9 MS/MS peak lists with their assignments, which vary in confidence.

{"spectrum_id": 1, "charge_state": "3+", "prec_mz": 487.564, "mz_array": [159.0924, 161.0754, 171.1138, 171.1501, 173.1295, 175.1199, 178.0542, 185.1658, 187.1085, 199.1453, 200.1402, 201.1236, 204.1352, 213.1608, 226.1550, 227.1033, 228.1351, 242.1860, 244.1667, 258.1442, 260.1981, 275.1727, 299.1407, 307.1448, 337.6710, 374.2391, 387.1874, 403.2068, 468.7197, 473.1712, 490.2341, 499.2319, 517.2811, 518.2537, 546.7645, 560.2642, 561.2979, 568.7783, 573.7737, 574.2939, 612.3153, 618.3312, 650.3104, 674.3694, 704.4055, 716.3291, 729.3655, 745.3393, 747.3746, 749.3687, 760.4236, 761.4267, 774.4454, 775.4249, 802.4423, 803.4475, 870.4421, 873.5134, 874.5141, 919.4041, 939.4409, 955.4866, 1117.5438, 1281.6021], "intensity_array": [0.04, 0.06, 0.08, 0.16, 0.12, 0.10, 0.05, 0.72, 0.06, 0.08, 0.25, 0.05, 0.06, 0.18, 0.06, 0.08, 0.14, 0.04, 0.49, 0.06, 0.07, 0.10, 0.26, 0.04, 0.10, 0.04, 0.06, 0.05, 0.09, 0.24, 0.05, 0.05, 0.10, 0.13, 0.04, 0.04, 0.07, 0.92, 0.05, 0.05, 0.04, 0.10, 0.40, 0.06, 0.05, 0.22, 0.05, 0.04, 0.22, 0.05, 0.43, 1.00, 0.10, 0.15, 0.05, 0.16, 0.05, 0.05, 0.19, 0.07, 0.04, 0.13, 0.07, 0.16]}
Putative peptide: (cam)-MKGLEEPEMDPK
Conf.: 0.15
Lower-ranked matches: MK(cam)GLEEPEMDPK (0.10); MKGLEE(cam)PEMDPK (0.05)
Interpreted peaks for the first candidate:
- y2, 244.1667
- y4, 490.2341
- y6, 716.3291
- y2-H2O, 226.1550
- a1, 161.0754

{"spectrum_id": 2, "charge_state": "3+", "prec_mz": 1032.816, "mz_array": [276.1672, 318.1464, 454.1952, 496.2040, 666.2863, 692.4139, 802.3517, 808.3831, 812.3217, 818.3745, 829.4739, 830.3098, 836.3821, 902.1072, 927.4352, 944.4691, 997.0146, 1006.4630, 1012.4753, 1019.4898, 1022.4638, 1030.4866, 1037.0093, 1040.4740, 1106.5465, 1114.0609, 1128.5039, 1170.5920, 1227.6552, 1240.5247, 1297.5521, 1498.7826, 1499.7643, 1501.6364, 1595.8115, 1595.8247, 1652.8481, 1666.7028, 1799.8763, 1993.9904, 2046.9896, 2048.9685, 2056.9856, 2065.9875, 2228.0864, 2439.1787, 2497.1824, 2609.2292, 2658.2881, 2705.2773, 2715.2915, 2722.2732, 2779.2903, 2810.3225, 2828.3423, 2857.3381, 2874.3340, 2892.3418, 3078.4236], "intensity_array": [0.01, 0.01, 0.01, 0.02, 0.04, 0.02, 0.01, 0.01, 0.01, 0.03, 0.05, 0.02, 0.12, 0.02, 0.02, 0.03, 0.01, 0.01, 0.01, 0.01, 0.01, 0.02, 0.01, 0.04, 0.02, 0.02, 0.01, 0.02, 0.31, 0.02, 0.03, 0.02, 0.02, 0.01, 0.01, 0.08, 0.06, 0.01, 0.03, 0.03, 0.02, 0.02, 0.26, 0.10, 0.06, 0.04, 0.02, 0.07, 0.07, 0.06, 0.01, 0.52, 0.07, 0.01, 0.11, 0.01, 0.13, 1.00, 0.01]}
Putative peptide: GFP(ox)GP(ox)P(ox)GPDGLP(ox)GSM(ox)GPP(ox)GTPSVDHGFLVTR
Conf.: 0.65
Lower-ranked matches: GFP(ox)GPP(ox)GP(ox)DGLP(ox)GSM(ox)GPP(ox)GTPSVDHGFLVTR (0.05)
Interpreted peaks for the first candidate:
- y2, 276.1672
- y6, 692.4139
- y7, 829.4739
- y11, 1227.6552
- y14, 1498.7826
- y15, 1595.8115
- y16, 1652.8481
- y17, 1799.8763
- y20, 2056.9856
- y22++, 1114.0609
- y24, 2439.1787
- y26, 2609.2292
- y27, 2722.2732
- y28, 2779.2903
- y29, 2892.3418
- b3, 318.1464
- b11, 1040.4740
- b16, 1501.6364
- y27-CH4SO, 2658.2881
- y27-NH3, 2705.2773
- y29-H2O, 2874.3340
- b11-H2O, 1022.4638
- a11, 1012.4753
- int(P(ox)GP(ox)P(ox)G), 454.1952
- int(P(ox)P(ox)GPD), 496.2040

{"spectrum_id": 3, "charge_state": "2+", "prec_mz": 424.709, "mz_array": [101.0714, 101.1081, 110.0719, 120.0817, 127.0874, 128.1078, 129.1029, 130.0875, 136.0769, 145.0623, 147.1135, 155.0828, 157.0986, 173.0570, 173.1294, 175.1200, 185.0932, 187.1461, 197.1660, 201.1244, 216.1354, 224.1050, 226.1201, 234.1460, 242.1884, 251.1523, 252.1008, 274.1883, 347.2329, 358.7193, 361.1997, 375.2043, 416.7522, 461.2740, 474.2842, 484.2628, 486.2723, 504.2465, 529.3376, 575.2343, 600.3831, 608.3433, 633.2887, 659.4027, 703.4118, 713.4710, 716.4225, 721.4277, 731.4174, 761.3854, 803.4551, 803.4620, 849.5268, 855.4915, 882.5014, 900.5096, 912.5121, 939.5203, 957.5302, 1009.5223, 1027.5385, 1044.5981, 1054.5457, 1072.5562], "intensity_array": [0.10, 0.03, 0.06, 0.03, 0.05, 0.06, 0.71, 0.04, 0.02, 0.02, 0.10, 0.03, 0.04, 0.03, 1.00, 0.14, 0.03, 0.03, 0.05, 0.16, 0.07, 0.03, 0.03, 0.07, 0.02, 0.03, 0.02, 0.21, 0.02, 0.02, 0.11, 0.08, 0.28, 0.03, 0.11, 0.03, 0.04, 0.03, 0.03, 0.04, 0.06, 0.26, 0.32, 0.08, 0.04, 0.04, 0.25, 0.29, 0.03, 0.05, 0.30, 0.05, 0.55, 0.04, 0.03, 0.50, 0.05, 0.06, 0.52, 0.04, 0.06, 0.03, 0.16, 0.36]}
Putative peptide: SKEDDVR
Conf.: 0.65
Interpreted peaks:
- y1, 175.1200
- y2, 274.1883
- y4, 504.2465
- y5, 633.2887
- y6, 761.3854
- b2, 216.1354
- b5, 575.2343
- K immonium, 101.1081

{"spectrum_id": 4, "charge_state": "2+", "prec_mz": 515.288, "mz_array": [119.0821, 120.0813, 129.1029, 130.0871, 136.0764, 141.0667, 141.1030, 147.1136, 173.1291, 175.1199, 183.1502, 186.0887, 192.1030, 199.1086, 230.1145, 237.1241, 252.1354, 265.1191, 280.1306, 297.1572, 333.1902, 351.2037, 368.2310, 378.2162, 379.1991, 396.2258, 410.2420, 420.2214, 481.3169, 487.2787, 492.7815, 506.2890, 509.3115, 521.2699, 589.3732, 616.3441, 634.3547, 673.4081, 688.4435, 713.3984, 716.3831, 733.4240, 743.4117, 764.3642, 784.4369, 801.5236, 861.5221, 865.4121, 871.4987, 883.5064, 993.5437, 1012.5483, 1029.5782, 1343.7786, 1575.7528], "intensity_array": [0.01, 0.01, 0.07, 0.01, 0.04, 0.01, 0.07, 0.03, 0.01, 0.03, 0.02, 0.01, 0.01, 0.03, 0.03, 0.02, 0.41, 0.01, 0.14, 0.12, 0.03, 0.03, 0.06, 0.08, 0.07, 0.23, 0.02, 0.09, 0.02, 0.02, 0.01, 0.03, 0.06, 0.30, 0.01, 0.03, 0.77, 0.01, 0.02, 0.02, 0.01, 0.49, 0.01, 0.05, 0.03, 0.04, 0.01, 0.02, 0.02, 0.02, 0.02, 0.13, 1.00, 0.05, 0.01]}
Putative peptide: KGQ(-nh3)VLSTSAR
Conf.: 0.70
Interpreted peaks:
- y1, 175.1199
- y3, 333.1902
- y5, 521.2699
- y6, 634.3547
- y7, 733.4240
- b3, 297.1572
- b4, 396.2258
- b5, 509.3115
- y5-H2O++, 252.1354
- y6-H2O, 616.3441
- b3-NH3, 280.1306
- b4-H2O, 378.2162
- b4-NH3, 379.1991
- a4, 368.2310
- a5, 481.3169
- parent-H2O++, 506.2890
- parent, 1029.5782

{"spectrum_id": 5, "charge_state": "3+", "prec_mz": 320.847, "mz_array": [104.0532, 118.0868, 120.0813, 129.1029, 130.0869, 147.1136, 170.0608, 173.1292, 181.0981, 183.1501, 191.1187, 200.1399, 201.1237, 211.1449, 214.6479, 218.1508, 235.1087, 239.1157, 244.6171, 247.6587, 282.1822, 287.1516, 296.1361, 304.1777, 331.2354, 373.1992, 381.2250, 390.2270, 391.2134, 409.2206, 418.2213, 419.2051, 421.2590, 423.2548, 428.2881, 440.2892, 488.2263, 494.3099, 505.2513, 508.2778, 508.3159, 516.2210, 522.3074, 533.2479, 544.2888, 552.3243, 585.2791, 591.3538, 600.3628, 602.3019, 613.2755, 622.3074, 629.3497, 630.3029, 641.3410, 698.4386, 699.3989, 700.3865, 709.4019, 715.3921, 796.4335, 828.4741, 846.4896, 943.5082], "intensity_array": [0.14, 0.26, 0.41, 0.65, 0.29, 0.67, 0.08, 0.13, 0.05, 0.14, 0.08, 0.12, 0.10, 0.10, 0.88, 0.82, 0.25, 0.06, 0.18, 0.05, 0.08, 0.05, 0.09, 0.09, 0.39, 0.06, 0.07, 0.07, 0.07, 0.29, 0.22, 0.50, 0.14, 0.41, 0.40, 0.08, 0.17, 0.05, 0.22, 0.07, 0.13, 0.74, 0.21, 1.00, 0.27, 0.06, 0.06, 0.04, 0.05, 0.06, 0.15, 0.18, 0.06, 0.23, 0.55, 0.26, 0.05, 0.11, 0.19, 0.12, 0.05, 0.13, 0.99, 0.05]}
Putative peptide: N(deam)FRNPLAK
Conf.: 0.95
Interpreted peaks:
- y1, 147.1136
- y2, 218.1508
- y3, 331.2354
- y4, 428.2881
- y4++, 214.6479
- y6, 698.4386
- y7++, 423.2548
- b3, 419.2051
- b4, 533.2479
- b5, 630.3029
- y1-H2O, 129.1029
- y1-NH3, 130.0869
- y2-H2O, 200.1399
- y2-NH3, 201.1237
- y7-NH3, 828.4741
- b4-NH3, 516.2210
- b5-NH3, 613.2755
- a2, 235.1087
- a3, 391.2134
- a4, 505.2513
- int(PL-CO), 183.1501
- int(PL), 211.1449
- int(PLA), 282.1822
- int(FR), 304.1777
- int(FRN), 418.2213
- F immonium, 120.0813

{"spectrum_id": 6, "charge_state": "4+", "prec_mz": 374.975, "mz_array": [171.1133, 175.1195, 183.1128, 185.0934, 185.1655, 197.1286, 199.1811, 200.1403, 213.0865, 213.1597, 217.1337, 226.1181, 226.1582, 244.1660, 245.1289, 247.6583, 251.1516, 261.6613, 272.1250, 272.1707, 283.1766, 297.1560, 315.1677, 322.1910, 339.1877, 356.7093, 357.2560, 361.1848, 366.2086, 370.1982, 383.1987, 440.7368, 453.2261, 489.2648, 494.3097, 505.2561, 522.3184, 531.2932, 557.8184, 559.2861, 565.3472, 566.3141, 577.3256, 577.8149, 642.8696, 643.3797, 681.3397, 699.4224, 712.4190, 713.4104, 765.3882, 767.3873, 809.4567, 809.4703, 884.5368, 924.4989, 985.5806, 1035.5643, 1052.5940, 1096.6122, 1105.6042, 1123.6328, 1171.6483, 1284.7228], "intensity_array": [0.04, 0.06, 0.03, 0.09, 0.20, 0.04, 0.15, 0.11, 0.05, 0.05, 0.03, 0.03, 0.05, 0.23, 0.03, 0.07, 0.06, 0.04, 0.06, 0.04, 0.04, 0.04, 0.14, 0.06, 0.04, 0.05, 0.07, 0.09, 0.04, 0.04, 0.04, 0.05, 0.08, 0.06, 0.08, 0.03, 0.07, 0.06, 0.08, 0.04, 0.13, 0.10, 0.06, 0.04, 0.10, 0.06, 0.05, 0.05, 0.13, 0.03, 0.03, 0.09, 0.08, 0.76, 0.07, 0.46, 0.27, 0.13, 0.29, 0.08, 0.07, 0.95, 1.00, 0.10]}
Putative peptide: VLLGETGKEK(cam)LPR
Conf.: 0.55
Lower-ranked matches: VLLGETGKE(cam)KLPR (0.10); VLLGETGK(cam)EKLPR (0.05)
Interpreted peaks for the first candidate:
- y1, 175.1195
- y2, 272.1707
- y5, 699.4224
- y7, 884.5368
- y8, 985.5806
- y9++, 557.8184
- y10, 1171.6483
- y11, 1284.7228
- y11++, 642.8696
- b2, 213.1597
- y9-H2O, 1096.6122
- y10-H2O++, 577.3256
- y10-NH3++, 577.8149
- a2, 185.1655
- int(GKE-H2O), 297.1560
- int(GKE), 315.1677

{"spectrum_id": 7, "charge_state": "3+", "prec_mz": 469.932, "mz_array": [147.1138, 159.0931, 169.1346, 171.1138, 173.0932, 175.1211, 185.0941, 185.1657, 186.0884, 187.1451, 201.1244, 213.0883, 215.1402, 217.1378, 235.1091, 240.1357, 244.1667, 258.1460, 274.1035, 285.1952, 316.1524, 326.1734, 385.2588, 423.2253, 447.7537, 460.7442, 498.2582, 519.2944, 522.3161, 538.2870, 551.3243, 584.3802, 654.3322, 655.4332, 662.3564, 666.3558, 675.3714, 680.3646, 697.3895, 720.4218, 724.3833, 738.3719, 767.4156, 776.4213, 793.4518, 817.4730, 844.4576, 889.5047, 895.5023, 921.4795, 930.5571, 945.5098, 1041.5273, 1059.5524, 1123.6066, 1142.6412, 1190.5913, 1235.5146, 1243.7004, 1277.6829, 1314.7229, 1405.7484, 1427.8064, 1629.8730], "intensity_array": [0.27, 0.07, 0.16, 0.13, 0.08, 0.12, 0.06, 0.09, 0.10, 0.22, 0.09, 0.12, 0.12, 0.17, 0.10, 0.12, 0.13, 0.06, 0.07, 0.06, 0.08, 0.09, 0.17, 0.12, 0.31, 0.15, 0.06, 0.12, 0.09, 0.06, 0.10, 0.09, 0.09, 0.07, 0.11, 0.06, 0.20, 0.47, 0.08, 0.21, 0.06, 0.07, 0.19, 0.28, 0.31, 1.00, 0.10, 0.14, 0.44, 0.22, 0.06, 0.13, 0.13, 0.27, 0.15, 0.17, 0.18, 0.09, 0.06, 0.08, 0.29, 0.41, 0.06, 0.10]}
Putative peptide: LK(carb)YALTGDEVKK
Conf.: 0.25
Lower-ranked matches: (carb)-LKYALTGDEVKK (0.15)
Interpreted peaks for the first candidate:
- y1, 147.1138
- y6, 675.3714
- y7, 776.4213
- y8, 889.5047
- y10, 1123.6066
- b2, 285.1952
- b4, 519.2944
- y11-NH3, 1277.6829

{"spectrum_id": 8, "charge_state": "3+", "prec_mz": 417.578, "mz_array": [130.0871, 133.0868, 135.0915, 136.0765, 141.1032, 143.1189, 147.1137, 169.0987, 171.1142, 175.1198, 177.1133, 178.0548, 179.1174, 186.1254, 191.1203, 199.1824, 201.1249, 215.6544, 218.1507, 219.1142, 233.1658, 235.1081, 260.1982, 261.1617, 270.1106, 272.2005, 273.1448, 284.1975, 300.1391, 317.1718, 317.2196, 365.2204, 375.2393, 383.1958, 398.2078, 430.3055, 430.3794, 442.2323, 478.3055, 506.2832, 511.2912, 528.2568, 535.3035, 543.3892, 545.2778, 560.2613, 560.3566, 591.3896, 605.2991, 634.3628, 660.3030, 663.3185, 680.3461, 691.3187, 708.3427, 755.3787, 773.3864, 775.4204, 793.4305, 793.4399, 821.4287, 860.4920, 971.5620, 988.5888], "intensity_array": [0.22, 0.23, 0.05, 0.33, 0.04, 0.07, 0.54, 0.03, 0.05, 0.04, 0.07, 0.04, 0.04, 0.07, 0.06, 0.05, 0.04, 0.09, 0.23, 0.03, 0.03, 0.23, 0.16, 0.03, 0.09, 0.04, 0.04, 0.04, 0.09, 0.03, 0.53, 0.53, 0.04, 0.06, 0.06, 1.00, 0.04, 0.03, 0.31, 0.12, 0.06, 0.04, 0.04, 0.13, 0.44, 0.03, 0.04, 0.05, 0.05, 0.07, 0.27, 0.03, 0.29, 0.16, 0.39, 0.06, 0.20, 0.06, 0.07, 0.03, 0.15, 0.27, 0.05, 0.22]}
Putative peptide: (cam)-MKLDYILGLK
Conf.: 0.50
Lower-ranked matches: MK(cam)LDYILGLK (0.20)
Interpreted peaks for the first candidate:
- y1, 147.1137
- y2, 260.1982
- y3, 317.2196
- y4, 430.3055
- y4++, 215.6544
- y5, 543.3892
- y5++, 272.2005
- b4, 545.2778
- b4++, 273.1448
- b5, 708.3427
- b6, 821.4287
- y1-NH3, 130.0871
- b2-NH3, 300.1391
- b4-NH3, 528.2568
- b5-NH3, 691.3187
- a5, 680.3461
- a6, 793.4305
- int(LG-CO), 143.1189
- int(LG), 171.1142
- int(ILG), 284.1975
- Y immonium, 136.0765

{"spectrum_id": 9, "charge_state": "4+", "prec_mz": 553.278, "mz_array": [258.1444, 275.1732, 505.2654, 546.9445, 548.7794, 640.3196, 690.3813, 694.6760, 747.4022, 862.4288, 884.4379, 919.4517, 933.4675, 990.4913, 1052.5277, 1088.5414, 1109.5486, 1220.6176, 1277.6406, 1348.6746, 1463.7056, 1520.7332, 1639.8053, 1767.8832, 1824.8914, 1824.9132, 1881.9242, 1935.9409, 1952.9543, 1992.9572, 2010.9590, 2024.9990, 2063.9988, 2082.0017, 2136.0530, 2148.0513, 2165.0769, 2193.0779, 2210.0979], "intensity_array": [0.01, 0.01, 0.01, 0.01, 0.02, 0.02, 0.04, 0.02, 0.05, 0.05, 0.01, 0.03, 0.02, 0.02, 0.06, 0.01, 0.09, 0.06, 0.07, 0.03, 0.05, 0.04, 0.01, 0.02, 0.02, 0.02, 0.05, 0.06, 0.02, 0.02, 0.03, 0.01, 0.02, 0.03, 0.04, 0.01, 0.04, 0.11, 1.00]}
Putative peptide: KAEGGGGGGRPGAPAAGDGK(cam)TEQK
Conf.: 0.70
Interpreted peaks:
- y2, 275.1732
- y4, 505.2654
- y5, 690.3813
- y6, 747.4022
- y7, 862.4288
- y8, 919.4517
- y9, 990.4913
- y19, 1767.8832
- y19++, 884.4379
- y20, 1824.8914
- y21, 1881.9242
- y22, 2010.9590
- y23, 2082.0017
- y23+++, 694.6760
- b13, 1052.5277
- b15, 1220.6176
- b17, 1348.6746
- b18, 1463.7056
- b19, 1520.7332
- b22, 1935.9409
- b23, 2063.9988
- y2-NH3, 258.1444
- y22-H2O, 1992.9572
- parent-H2O++++, 548.7794
- parent, 2210.0979

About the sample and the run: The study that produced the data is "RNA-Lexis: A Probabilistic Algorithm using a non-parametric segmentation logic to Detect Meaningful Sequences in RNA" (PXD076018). Taxon: Homo sapiens. The sample was digested using trypsin. The spectra were recorded on Orbitrap Exploris 480. Peaks come from MaxQuant's processed lists, in which most multiply charged fragments are given as 1+.